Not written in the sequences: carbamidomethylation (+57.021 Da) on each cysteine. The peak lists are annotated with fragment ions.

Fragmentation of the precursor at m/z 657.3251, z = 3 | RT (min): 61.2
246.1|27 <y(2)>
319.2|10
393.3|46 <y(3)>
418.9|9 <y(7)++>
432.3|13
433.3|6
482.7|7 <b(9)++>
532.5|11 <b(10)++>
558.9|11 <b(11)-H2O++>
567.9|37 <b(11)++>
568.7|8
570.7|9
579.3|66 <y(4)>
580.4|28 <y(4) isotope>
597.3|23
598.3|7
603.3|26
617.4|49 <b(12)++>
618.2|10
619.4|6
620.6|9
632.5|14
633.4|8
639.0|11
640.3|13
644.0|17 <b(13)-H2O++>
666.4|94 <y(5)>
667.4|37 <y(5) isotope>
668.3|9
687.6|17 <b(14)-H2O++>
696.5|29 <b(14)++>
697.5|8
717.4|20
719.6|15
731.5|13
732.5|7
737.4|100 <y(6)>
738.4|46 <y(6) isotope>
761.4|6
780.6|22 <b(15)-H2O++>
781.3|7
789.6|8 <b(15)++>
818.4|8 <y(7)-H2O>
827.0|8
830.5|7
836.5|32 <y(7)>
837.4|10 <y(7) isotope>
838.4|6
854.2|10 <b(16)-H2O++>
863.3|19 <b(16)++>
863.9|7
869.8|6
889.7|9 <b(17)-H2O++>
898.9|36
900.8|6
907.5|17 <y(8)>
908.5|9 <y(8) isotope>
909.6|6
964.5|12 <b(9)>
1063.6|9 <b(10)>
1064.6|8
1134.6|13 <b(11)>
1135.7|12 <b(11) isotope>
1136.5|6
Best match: AFAHTASYDVAVASWFAR (good, 90%)
Modifications: none; Theoretical neutral mass: 1968.9482 Da; Matched intensity: 70%; Bonds covered: 8 of 17; Protein match: Bifunctional purine biosynthesis protein PurH (purH, U1F9S8); Protein positions: 177-194; Taxon: Cutibacterium granulosum; Precursor neutral mass: 1968.953 Da

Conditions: The sample was sourced from Cutibacterium granulosum DSM 20700. The proteins had been digested by trypsin. Fragmentation: CID; instrument: Orbitrap Fusion Lumos. Low-resolution MS/MS; allow 0.5 m/z on fragment masses.